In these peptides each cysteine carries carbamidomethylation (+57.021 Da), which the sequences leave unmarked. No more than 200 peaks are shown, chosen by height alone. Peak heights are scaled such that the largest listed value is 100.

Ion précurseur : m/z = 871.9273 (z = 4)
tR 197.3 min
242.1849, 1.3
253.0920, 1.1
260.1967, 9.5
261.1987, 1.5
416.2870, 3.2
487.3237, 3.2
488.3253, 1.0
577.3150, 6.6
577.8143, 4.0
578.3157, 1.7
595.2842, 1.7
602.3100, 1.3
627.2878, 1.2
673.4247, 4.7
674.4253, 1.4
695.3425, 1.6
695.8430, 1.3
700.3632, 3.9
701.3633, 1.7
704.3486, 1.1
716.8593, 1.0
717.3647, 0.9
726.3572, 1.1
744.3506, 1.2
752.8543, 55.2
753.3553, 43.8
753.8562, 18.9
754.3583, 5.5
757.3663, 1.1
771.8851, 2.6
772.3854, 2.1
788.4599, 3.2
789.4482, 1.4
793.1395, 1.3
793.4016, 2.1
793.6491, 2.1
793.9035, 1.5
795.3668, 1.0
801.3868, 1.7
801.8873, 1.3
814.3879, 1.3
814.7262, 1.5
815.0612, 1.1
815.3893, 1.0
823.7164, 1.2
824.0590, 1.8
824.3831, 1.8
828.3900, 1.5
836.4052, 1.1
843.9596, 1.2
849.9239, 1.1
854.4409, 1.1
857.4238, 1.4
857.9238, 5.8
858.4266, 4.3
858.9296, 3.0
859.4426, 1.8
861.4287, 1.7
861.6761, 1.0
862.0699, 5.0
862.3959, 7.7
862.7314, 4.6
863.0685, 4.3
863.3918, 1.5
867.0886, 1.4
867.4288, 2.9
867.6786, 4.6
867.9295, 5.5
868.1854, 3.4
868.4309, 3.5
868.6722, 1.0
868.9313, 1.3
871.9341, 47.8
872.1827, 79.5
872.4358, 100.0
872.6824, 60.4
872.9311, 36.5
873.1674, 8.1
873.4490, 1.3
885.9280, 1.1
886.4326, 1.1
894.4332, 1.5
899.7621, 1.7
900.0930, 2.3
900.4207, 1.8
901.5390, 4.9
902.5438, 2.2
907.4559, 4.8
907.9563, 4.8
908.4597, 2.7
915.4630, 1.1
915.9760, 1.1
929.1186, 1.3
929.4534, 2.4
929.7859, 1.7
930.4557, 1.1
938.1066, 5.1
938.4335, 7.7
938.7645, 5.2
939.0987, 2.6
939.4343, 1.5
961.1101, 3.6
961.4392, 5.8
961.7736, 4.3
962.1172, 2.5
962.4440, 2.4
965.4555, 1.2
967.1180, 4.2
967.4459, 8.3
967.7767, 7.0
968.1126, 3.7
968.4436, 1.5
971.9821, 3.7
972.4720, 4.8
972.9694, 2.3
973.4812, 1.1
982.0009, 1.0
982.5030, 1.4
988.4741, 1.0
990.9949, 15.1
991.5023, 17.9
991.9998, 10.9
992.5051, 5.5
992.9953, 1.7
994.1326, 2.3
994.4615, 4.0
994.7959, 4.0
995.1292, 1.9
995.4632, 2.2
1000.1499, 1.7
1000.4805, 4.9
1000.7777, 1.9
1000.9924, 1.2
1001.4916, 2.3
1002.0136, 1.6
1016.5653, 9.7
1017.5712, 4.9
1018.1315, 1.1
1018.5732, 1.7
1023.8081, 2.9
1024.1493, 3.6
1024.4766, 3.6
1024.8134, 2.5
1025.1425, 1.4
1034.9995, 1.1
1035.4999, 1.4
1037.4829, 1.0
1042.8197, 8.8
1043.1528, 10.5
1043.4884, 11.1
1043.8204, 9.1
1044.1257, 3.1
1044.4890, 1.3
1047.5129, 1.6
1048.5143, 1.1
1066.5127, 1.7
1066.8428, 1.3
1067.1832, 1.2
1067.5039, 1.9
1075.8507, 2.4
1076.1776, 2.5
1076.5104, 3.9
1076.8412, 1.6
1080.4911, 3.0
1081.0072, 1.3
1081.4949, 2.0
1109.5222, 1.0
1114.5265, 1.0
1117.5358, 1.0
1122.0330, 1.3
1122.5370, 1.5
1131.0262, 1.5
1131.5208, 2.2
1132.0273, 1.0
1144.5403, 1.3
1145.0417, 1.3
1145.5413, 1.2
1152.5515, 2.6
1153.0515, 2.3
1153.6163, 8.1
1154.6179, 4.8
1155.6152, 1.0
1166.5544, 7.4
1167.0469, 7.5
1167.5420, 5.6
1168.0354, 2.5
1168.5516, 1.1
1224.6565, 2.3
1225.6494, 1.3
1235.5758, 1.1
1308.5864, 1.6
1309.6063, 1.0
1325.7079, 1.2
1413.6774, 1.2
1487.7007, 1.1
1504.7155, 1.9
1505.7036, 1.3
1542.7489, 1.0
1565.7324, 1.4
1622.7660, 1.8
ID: VSEIRDAFERGEDPLVEGCTAHDLDSVAGVLK
How sure: very high
Mods: only the fixed ones
Theoretical neutral mass: 3483.6940 Da
Neutral mass: 3483.680 Da
Order not shown by the fragments: V1-R5, A7-E9, G11-E12, L31-K32
Explained peaks:
242.1849,y2-18
253.0920,int. HD
260.1967,y2
261.1987,y2 isotope
416.2870,y4
487.3237,y5
488.3253,y5 isotope
577.3150,y11^2+
577.8143,y11^2+ isotope
578.3157,y11^2+ 2nd isotope
602.3100,b10^2+
673.4247,y7
674.4253,y7 isotope
695.3425,b12^2+
695.8430,b12^2+ isotope
700.3632,b6
701.3633,b6 isotope
744.3506,b13-17^2+
752.8543,b13^2+
753.3553,b13^2+ isotope
753.8562,b13^2+ 2nd isotope
754.3583,b13^2+ 3rd isotope
771.8851,y15^2+
772.3854,y15^2+ isotope
788.4599,y8
801.3868,b14^2+
801.8873,b14^2+ isotope
823.7164,b22^3+
836.4052,y16^2+
857.9238,b15^2+
858.4266,b15^2+ isotope
858.9296,b15^2+ 2nd isotope
862.0699,b23^3+
867.4288,prec-18^4+
867.6786,prec-17^4+
867.9295,prec-17^4+ isotope
868.1854,prec-17^4+ 2nd isotope
868.4309,prec-17^4+ 3rd isotope
871.9341,prec^4+
872.1827,prec^4+ isotope
872.4358,prec^4+ 2nd isotope
872.6824,prec^4+ 3rd isotope
885.9280,y17^2+
886.4326,y17^2+ isotope
899.7621,b24^3+
900.0930,b24^3+ isotope
900.4207,b24^3+ 2nd isotope
901.5390,y9
902.5438,y9 isotope
907.4559,b16^2+
907.9563,b16^2+ isotope
908.4597,b16^2+ 2nd isotope
929.1186,y26^3+
929.4534,y26^3+ isotope
929.7859,y26^3+ 2nd isotope
938.1066,b25^3+
938.4335,b25^3+ isotope
938.7645,b25^3+ 2nd isotope
939.0987,b25^3+ 3rd isotope
967.1180,b26^3+
967.4459,y27^3+
967.7767,y27^3+ isotope
968.1126,y27^3+ 2nd isotope
968.4436,y27^3+ 3rd isotope
971.9821,b17^2+
982.0009,y19-18^2+
982.5030,y19-17^2+
990.9949,y19^2+
991.5023,y19^2+ isotope
991.9998,y19^2+ 2nd isotope
992.5051,y19^2+ 3rd isotope
1000.1499,b27^3+
1000.4805,b18^2+
1016.5653,y10
1017.5712,y10 isotope
1018.5732,y10 2nd isotope
1023.8081,b28^3+
1024.1493,b28^3+ isotope
1024.4766,b28^3+ 2nd isotope
1024.8134,b28^3+ 3rd isotope
1042.8197,b29^3+
1043.1528,b29^3+ isotope
1043.4884,b29^3+ 2nd isotope
1043.8204,b29^3+ 3rd isotope
1047.5129,b9
1048.5143,b9 isotope
1075.8507,b30^3+
1076.1776,b30^3+ isotope
1076.5104,b30^3+ 2nd isotope
1076.8412,b30^3+ 3rd isotope
1080.4911,b19^2+
1122.0330,b20-18^2+
1122.5370,b20-18^2+ isotope
1131.0262,b20^2+
1131.5208,b20^2+ isotope
1132.0273,b20^2+ 2nd isotope
1153.6163,y11
1154.6179,y11 isotope
1155.6152,y11 2nd isotope
1166.5544,b21^2+
1167.0469,b21^2+ isotope
1167.5420,b21^2+ 2nd isotope
1168.0354,b21^2+ 3rd isotope
1224.6565,y12
1225.6494,y12 isotope
1325.7079,y13
1487.7007,b13-17
1504.7155,b13
1542.7489,y15

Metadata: This one is from Homo sapiens. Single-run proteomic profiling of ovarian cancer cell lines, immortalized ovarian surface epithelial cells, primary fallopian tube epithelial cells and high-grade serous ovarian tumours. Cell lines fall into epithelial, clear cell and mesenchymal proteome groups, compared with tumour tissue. Recorded for this sample: material: high-grade serous ovarian tumour tissue; clinical group: high-grade serous ovarian cancer. Digestion of the proteins employed trypsin. Fragmented by HCD.